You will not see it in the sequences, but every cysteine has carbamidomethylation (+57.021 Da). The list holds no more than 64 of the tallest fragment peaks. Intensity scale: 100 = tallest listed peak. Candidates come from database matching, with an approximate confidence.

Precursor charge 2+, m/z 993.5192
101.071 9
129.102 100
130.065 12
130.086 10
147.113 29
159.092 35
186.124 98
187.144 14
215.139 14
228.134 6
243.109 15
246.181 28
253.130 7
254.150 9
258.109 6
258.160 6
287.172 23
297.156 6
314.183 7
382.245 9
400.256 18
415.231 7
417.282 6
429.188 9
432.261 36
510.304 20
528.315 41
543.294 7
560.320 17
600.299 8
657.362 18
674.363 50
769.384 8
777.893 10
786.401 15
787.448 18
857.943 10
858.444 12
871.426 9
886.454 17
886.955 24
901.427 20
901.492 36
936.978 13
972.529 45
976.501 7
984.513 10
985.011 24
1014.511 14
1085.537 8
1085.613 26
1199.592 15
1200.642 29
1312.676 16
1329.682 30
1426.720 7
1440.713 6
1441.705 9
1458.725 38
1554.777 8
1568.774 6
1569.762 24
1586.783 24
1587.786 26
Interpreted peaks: 101.071 is imm Q; 129.102 is y1-H2O; 130.086 is y1-NH3; 147.113 is y1; 159.092 is imm W; 186.124 is internal-GK; 187.144 is a2; 215.139 is b2; 228.134 is internal-NI; 243.109 is internal-NQ; 246.181 is y2; 254.150 is b3-H2O; 258.109 is internal-QE; 287.172 is internal-TGK; 314.183 is internal-GKQ; 382.245 is b4-H2O; 400.256 is b4; 415.231 is y3-NH3; 429.188 is internal-NQW; 432.261 is y3; 510.304 is b5-H2O; 528.315 is b5; 543.294 is y4-NH3; 560.320 is y4; 600.299 is b11²⁺; 657.362 is b6; 674.363 is y5; 777.893 is b14²⁺; 786.401 is b7; 787.448 is y6; 857.943 is y14²⁺; 858.444 is y14²⁺+i; 886.454 is y15²⁺; 886.955 is y15²⁺+i; 901.427 is b8; 901.492 is y7; 936.978 is y16²⁺; 972.529 is y8; 984.513 is precursor-H2O²⁺; 985.011 is precursor-NH3²⁺; 1014.511 is b9; 1085.613 is y9; 1199.592 is b11; 1200.642 is y10; 1312.676 is b12; 1329.682 is y11; 1426.720 is b13; 1440.713 is y12-H2O; 1441.705 is y12-NH3; 1458.725 is y12; 1554.777 is b14; 1568.774 is y13-H2O; 1569.762 is y13-NH3; 1586.783 is y13; 1587.786 is y13+i
Best match: LTGKQEEDLANINQWVK
Confidence: 0.99
Not ruled out: none
Calculated monoisotopic mass: 1985.0218 Da | Error: +1.0 ppm | Explained intensity: 94% | Bonds covered: 16 of 16 | Measured neutral mass: 1985.024 Da | Residues the ladder does not order: none

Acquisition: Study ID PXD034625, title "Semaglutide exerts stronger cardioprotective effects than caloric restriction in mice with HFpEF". The sample material stems from Mus musculus. Experimental condition: material: blood plasma. Enzyme used for proteolysis: trypsin. Fragmentation by HCD.